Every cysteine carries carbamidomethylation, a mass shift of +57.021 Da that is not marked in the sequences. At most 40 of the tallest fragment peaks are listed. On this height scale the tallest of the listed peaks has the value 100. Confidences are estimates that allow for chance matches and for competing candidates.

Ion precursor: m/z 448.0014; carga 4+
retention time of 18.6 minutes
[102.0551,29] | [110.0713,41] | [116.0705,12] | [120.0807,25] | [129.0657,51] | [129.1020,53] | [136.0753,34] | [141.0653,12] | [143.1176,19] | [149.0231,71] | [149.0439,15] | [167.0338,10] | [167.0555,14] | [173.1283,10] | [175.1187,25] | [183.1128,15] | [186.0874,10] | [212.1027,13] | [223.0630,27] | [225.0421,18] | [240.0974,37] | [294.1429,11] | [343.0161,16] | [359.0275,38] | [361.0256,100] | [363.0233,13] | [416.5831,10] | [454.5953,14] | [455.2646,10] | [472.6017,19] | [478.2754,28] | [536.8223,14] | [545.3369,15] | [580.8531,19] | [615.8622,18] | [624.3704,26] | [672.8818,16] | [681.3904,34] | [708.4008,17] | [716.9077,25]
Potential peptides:
1. EQVANSAFVERVRKR | strong
Elemental formula: C76H129N27O23
Calculated monoisotopic mass: 1787.9755 Da
Error: +0.6 ppm
Explained intensity: 36%
Organism: Homo sapiens
Observed mass: 1787.976 Da
Residues the ladder does not order: E1-V3, F8-K14
Peak labels: y1 = 175.12, y8^2 = 545.34, y9^2 = 580.85, y10^2 = 624.37, y10^3 = 416.58, y11^2 = 681.39, y11^3 = 454.60, y12^2 = 716.91, y12^3 = 478.28, y8-NH3^2 = 536.82, y10-NH3^2 = 615.86, y11-NH3^2 = 672.88, y12-NH3^2 = 708.40, b2-H2O = 240.10, a1 = 102.06, imm(F) = 120.08

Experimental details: The sample under study is from Homo sapiens. Peptide fragmentation: HCD.